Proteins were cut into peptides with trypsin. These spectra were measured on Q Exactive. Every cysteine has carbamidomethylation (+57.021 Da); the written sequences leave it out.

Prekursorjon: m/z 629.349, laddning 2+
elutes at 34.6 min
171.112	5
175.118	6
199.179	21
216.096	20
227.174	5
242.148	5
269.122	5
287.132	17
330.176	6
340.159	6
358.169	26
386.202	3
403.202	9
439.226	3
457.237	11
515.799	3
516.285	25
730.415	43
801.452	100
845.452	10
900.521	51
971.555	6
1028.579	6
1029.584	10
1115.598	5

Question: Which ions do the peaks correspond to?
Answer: y1 +R = 175.118, y3 +NN = 403.202, y4 +I = 516.285, y6 +TI = 730.415, y7 +A = 801.452, y8 +V = 900.521, y9 +A = 971.555, y10 +G = 1028.579, y11 +S = 1115.598, b4 = 287.132, b5 +A = 358.169, b6 +V = 457.237, b4-H2O = 269.122, b5-H2O = 340.159, b6-H2O = 439.226, a5 = 330.176, internal AV = 171.112, internal II-CO = 199.179, internal ASG = 216.096, internal II = 227.174, internal AVA = 242.148

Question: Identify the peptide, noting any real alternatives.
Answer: AASGAVATIINNR
Certainty: high, 99%
Alternative assignments: none close